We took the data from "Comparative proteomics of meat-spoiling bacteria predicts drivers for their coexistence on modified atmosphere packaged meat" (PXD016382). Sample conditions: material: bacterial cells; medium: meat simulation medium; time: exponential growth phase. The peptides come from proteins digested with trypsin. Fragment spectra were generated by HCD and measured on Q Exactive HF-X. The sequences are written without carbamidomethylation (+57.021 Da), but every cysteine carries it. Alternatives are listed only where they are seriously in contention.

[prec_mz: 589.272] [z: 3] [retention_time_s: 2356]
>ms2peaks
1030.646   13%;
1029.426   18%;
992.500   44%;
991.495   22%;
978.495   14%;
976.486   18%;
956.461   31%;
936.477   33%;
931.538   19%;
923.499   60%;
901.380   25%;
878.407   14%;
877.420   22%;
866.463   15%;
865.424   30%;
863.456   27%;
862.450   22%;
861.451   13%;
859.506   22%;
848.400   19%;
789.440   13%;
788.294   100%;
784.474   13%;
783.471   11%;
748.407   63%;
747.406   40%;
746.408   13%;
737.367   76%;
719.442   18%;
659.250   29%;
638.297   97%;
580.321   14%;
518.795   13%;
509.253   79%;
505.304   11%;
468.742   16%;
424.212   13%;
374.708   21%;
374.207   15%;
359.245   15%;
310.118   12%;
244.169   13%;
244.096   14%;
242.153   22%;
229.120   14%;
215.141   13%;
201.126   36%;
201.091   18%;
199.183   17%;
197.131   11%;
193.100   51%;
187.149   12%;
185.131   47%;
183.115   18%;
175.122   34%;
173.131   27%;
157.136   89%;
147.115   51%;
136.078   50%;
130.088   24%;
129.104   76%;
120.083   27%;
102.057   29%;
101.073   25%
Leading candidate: GHDYDAELQVEGYNR
P(correct): 99%
Monoisotopic mass: 1764.7703 Da
Backbone bonds with an ion: 8 of 14
Measured neutral mass: 1764.794 Da
Order not fixed by the main ion series: G1-D3, Y4-A6, G12-N14
Peak assignments: 101.07 = Imm-Q, 102.06 = Imm-E, 136.08 = Imm-Y, 175.12 = y1, 310.12 = b3, 424.21 = y7-H2O^2, 509.25 = y4, 638.30 = y5, 659.25 = b6, 737.37 = y6, 788.29 = b7, 848.40 = y7-NH3, 865.42 = y7, 901.38 = b8